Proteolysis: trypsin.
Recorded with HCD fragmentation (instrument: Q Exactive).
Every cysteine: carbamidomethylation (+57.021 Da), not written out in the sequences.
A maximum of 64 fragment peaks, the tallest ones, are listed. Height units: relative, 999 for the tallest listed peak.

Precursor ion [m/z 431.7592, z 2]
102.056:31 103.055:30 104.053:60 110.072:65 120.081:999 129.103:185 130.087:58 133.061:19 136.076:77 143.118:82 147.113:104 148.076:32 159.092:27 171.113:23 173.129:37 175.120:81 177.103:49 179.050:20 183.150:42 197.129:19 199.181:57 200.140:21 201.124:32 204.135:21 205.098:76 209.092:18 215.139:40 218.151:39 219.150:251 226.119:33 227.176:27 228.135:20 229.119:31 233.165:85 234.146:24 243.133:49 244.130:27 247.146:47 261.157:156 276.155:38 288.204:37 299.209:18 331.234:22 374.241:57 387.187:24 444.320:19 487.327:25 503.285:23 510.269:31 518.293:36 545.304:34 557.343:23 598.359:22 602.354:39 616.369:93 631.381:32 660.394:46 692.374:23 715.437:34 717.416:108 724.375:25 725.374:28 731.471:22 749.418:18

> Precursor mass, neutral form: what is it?
Using (m/z − 1.00728) × 2, the mass is 861.504 Da.

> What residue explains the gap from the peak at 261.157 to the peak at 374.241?
Subtraction gives 113.084, which matches the residue mass of leucine or isoleucine (L/I) (113.084).

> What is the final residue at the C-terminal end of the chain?
That is lysine (K).

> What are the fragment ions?
102.056  immonium E
120.081  immonium F
129.103  y1-H2O
130.087  y1-NH3
147.113  y1
199.181  int. LI-CO
200.140  int. IN-CO
201.124  int. VE-CO
215.139  int. EL-CO
219.150  a2
227.176  int. LI
228.135  int. IN
229.119  int. VE
243.133  int. EL
244.130  y2-NH3
247.146  b2
261.157  y2
374.241  y3
487.327  y4
598.359  y5-H2O
602.354  b5
616.369  y5
715.437  y6

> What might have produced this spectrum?
* FVELINK, near certain, 99%

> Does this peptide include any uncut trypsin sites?
There are none.

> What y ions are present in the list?
y1, y2, y3, y4, y5 and y6.

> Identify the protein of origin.
Syntaxin-4 (STX4, Q12846), residues 134 to 140.

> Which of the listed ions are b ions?
b2 and b5.